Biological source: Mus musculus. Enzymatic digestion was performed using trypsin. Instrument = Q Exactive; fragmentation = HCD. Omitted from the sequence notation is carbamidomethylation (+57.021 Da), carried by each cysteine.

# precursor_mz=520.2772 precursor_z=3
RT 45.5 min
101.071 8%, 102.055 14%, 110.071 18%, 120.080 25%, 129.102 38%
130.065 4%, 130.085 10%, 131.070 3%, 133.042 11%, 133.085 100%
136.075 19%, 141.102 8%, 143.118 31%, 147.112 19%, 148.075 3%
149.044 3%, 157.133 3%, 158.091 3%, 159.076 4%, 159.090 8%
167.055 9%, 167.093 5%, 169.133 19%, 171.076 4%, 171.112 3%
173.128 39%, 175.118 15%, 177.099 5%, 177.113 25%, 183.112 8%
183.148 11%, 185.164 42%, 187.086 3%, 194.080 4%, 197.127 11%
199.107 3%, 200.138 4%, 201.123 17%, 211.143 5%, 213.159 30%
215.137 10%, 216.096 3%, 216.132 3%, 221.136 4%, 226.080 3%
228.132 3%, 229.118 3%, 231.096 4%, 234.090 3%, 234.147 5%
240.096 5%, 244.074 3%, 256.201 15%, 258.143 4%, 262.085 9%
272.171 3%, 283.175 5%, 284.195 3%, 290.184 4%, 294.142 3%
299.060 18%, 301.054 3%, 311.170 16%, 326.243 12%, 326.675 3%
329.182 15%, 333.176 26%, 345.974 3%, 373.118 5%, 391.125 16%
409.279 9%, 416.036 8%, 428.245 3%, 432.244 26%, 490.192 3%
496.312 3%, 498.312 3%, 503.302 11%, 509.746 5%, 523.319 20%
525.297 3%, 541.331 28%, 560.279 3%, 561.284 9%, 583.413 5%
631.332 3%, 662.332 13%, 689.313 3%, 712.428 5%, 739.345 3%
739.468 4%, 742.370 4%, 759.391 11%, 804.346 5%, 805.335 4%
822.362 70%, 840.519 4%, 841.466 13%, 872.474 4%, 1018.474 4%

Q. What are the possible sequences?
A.
1) IVLTNPVCTEVGEK (0.99)

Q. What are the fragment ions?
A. y1+ (147.112), y3+ (333.176), y3++ (167.093), y4+ (432.244), y5+ (561.284), y6+ (662.332), y7+ (822.362), y9+ (1018.474), y9++ (509.746), b2+ (213.159), b3+ (326.243), b5+ (541.331), y1-H2O+ (129.102), y1-NH3+ (130.085), y2-H2O+ (258.143), y7-H2O+ (804.346), y7-NH3+ (805.335), b4-H2O+ (409.279), b5-H2O+ (523.319), a2+ (185.164), int(NPV) (311.170), int(LTN) (329.182), int(CTE-H2O) (373.118), int(CTE) (391.125), int(VLTN) (428.245), int(VCTE) (490.192), E immonium (102.055), C(cam) immonium (133.042)